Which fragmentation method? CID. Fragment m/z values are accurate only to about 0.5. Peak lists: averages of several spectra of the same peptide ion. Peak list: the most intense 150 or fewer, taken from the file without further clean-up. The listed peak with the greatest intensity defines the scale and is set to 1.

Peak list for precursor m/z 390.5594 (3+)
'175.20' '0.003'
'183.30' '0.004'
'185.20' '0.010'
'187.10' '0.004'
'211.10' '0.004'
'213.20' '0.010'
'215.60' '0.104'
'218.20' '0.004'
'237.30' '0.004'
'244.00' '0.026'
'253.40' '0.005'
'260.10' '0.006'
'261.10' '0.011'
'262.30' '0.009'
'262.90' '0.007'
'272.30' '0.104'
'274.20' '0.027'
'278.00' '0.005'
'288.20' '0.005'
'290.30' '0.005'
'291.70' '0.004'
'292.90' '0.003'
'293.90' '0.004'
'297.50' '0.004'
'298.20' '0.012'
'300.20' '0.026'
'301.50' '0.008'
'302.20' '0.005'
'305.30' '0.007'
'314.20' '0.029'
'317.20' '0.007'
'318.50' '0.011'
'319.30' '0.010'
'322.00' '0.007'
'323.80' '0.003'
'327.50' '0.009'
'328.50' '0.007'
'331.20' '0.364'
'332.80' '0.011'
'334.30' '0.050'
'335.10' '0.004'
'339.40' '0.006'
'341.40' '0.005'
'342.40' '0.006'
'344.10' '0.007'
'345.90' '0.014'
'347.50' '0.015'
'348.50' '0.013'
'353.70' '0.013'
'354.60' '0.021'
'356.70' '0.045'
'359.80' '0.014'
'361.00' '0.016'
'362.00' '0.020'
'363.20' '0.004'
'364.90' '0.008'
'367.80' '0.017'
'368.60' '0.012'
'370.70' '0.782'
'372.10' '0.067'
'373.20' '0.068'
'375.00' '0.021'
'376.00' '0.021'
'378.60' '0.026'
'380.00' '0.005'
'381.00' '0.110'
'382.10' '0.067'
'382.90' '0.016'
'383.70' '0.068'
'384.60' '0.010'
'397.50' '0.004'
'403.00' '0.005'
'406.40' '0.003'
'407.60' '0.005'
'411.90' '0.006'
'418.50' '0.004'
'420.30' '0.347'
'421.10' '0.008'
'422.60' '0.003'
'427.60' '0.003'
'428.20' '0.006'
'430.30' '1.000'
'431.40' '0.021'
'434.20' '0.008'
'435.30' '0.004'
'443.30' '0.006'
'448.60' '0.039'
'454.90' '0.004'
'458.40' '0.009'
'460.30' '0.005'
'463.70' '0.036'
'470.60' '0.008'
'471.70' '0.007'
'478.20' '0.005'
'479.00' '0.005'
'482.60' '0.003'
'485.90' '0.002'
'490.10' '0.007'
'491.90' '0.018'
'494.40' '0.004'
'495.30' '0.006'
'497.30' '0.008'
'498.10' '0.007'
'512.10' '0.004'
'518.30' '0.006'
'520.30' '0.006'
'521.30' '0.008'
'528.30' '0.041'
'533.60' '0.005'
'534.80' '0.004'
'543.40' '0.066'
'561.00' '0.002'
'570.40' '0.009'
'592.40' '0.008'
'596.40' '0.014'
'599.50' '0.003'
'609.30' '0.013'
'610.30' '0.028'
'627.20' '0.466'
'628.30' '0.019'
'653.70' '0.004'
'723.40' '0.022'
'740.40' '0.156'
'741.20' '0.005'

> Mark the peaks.
274.20 y2
331.20 y3
430.30 y4
215.60 y4++
543.40 y5
272.30 y5++
244.00 b2
528.30 b5
627.20 b6
740.40 b7
370.70 b7++
420.30 b8++
610.30 b6-NH3
723.40 b7-NH3
431.40 y4 isotope
628.30 b6 isotope

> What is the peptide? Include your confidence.
DQGLNVIVGVR
Match confidence: confident, 99%
Could also be: none

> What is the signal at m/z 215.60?
Peak at m/z 215.60, assigned y4++: the last 4 residues (VGVR), charge 2+.

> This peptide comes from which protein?
Probable ketol-acid reductoisomerase, mitochondrial (ilv5, P78827), residues 105 to 115.